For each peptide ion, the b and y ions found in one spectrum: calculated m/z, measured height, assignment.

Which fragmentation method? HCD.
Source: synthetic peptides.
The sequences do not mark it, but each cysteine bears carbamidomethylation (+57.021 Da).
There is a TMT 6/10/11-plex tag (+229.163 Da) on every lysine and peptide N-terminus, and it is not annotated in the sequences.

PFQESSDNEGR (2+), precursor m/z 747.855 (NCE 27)
175.12, 14 <y1>
232.14, 66 <y2>
361.18, 2 <y3>
474.29, 18 <b2>
475.23, 100 <y4>
602.35, 16 <b3>
677.28, 7 <y6>
731.39, 30 <b4>
764.32, 26 <y7>
818.42, 9 <b5>
893.36, 11 <y8>
905.46, 6 <b6>
1020.48, 62 <b7>
1134.53, 5 <b8>
1168.49, 6 <y10>
1263.57, 19 <b9>
1320.59, 7 <b10>

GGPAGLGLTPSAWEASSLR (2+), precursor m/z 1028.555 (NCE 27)
175.12, 53 <y1>
287.19, 36 <b1>
288.20, 8 <y2>
344.21, 47 <b2>
375.24, 11 <y3>
441.27, 4 <b3>
462.27, 14 <y4>
512.30, 49 <b4>
533.30, 70 <y5>
569.32, 43 <b5>
662.35, 15 <y6>
682.41, 96 <b6>
739.43, 29 <b7>
848.43, 13 <y7>
852.51, 67 <b8>
856.95, 9 <y17++>
885.46, 7 <y18++>
919.46, 8 <y8>
953.56, 100 <b9>
1103.55, 71 <y10>
1137.65, 4 <b11>
1204.60, 39 <y11>
1208.68, 10 <b12>
1317.68, 8 <y12>
1374.70, 37 <y13>
1394.76, 4 <b13>
1487.79, 6 <y14>
1523.81, 10 <b14>
1544.81, 10 <y15>
1594.84, 4 <b15>
1712.90, 4 <y17>
1769.92, 5 <y18>

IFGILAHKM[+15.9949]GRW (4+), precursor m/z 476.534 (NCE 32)
205.10, 2 <y1>
343.25, 13 <b1>
353.86, 20 <y6+++>
377.54, 14 <y7+++>
415.24, 18 <y8+++>
418.22, 4 <y3>
446.96, 9 <b8+++>
452.93, 3 <y9+++>
461.76, 24 <y5++>
471.94, 1 <y10+++>
490.32, 11 <b2>
491.31, 7 <b7++>
495.97, 1 <b9+++>
520.96, 3 <y11+++>
530.29, 50 <y6++>
547.34, 100 <b3>
565.26, 5 <y4>
565.81, 65 <y7++>
622.35, 31 <y8++>
660.43, 82 <b4>
678.89, 1 <y9++>
707.40, 2 <y10++>
773.51, 16 <b5>
780.94, 3 <y11++>
844.55, 11 <b6>

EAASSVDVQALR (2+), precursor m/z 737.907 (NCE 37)
175.12, 50 <y1>
288.20, 6 <y2>
359.21, 42 <b1>
430.25, 28 <b2>
487.30, 6 <y4>
501.29, 23 <b3>
586.37, 100 <y5>
588.32, 15 <b4>
675.35, 20 <b5>
701.39, 6 <y6>
774.42, 10 <b6>
800.46, 3 <y7>
887.49, 6 <y8>
889.45, 67 <b7>
974.53, 11 <y9>
988.51, 14 <b8>
1045.56, 11 <y10>
1116.60, 28 <y11>
1187.61, 6 <b10>
1300.69, 6 <b11>